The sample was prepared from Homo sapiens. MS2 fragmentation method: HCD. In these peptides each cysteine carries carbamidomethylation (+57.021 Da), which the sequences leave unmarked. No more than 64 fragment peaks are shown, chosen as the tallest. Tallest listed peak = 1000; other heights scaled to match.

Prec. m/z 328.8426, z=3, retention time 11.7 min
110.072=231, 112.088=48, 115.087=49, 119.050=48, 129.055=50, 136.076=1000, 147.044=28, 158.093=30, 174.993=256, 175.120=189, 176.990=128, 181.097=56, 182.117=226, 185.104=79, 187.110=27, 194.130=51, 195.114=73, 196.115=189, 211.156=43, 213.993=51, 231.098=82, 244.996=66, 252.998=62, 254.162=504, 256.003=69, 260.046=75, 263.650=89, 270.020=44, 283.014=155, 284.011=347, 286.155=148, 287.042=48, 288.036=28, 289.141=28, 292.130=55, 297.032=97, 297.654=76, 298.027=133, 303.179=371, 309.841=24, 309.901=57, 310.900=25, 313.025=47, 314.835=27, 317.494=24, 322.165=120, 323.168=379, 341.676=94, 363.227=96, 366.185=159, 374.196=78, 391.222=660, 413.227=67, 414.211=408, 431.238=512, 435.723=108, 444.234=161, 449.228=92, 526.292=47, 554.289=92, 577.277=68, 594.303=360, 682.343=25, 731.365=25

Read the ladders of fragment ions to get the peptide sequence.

A precursor at m/z 328.8426 with charge 3+ means a neutral mass of 983.506 Da.

y series read C-terminus first; origin at water plus a proton (19.018):
y1 175.120: +156.102 = R
y2 303.179: +128.059 = Q
y3 431.238: +128.059 = Q
y4 594.303: +163.065 = Y
y5 731.365: +137.062 = H
From the final y ion to the full peptide (MH+): 253.15 = perhaps P + R (order unknown)

b fragments, read from the N-terminus, starting with one proton (1.007):
b2 254.162: +253.155 = perhaps P + R (order unknown)
b3 391.222: +137.060 = H
b4 554.289: +163.067 = Y
b5 682.343: +128.054 = Q
Gap between the last b ion and the whole peptide (MH+, less water): 284.16 = perhaps Q + R (order unknown)

What the steps support is [gap 253.155]HYQQR; they leave the rest open.

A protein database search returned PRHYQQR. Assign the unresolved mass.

253.155 Da is PR, whose residues add up to 253.154.
Calculated mass 983.505 Da; observed 983.506 Da.

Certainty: 99%
Annotated peaks: Imm-H (110.072); Imm-R-NH3 (112.088); Imm-Y (136.076); y1-NH3 (158.093); y1 (175.120); b3-H2O^2+ (187.110); b3^2+ (196.115); b2 (254.162); y2-NH3 (286.155); y4-NH3^2+ (289.141); int. YQ (292.130); y4^2+ (297.654); y2 (303.179); parent-NH3^3+ (323.168); b5^2+ (341.676); a3 (363.227); y5^2+ (366.185); b3-NH3 (374.196); b3 (391.222); y3-H2O (413.227); y3-NH3 (414.211); y3 (431.238); y6-NH3^2+ (435.723); y6^2+ (444.234); a4 (526.292); b4 (554.289); y4-NH3 (577.277); y4 (594.303); b5 (682.343); y5 (731.365)